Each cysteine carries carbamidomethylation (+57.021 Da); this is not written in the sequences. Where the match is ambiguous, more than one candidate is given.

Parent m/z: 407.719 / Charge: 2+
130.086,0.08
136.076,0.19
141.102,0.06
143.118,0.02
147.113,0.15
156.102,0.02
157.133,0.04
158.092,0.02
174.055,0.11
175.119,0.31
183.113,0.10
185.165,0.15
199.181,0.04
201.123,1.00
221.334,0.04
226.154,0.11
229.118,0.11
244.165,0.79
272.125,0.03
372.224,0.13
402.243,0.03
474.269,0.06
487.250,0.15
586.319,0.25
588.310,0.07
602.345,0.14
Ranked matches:
1. DIVDGAPK | 50%
2. DLVDGAPK | 50%
Measured neutral mass: 813.423 Da
Peak labels for the first candidate: a2 = 201.123, y2 = 244.165, y6 = 586.319, y1 = 147.113, y5 = 487.250, y4 = 372.224, y2-H2O = 226.154, b2 = 229.118, y1-NH3 = 130.086, int VDG = 272.125

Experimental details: The digesting enzyme was trypsin. The instrument used was Q Exactive.